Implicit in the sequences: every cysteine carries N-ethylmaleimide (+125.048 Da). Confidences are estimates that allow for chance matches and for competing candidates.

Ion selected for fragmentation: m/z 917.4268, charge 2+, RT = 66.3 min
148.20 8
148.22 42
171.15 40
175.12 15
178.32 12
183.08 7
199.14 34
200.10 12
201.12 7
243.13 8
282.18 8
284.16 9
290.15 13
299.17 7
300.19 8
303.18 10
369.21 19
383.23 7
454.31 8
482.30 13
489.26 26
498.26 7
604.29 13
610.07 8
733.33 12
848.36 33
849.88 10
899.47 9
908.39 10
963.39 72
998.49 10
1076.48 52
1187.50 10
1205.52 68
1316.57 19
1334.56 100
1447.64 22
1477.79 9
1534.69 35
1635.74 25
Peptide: VVTSLEELDDEDWQR
Match probability: 0.99
Other possibilities: -
Mods: none
Formula: C78H120N20O31
Theoretical neutral mass: 1832.8428 Da
Precursor mass error: -2.1 ppm
Matched intensity: 76%
Interpreted peaks: 171.15 [a2]; 175.12 [y1]; 199.14 [b2]; 201.12 [int. VT]; 282.18 [b3-H2O]; 300.19 [b3]; 303.18 [y2]; 369.21 [b4-H2O]; 482.30 [b5-H2O]; 489.26 [y3]; 604.29 [y4]; 733.33 [y5]; 848.36 [y6]; 963.39 [y7]; 1076.48 [y8]; 1187.50 [y9-H2O]; 1205.52 [y9]; 1316.57 [y10-H2O]; 1334.56 [y10]; 1447.64 [y11]; 1534.69 [y12]; 1635.74 [y13]

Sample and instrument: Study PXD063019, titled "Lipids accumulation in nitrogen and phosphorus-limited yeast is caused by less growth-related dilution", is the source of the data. The study's record names Yarrowia lipolytica and Rhodotorula toruloides. Sample conditions: strain: IFO0880; material: cells; method: label-free data-dependent acquisition, Orbitrap Fusion Lumos. Protein digestion was performed with trypsin. Fragmentation used: HCD.